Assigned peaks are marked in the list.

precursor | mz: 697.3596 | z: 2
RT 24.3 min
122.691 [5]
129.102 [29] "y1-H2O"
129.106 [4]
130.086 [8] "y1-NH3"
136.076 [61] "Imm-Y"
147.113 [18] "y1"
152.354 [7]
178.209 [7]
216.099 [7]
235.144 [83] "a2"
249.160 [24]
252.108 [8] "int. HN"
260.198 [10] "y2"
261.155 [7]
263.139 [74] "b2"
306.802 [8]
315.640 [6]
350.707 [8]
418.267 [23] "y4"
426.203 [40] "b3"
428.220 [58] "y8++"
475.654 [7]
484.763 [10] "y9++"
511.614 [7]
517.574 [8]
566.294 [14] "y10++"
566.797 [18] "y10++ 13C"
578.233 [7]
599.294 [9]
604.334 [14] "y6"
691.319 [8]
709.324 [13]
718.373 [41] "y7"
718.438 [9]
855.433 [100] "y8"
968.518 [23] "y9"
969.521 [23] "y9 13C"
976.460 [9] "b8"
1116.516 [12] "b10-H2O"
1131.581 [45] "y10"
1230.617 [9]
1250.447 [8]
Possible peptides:
#1 YVYIHNADGTIK: 0.99
Molecular formula: C64H96N16O19
Error: +0.6 ppm
Backbone bonds with an ion: 8 of 11
From protein: Hypothetical lipoprotein (Fjoh_1896, A5FIN7)
Organism: Flavobacterium johnsoniae
Measured neutral mass: 1392.705 Da
Order not fixed by the main ion series: Y1-V2, A7-D8, G9-T10

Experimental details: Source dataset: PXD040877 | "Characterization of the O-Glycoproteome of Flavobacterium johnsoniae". The origin of the sample is Flavobacterium johnsoniae UW101. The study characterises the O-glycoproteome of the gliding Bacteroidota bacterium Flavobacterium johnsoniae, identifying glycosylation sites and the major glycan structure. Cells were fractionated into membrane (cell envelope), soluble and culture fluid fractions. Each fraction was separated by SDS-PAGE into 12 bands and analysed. Enzymatic digestion was performed using trypsin. The spectra were recorded on Orbitrap Fusion Lumos.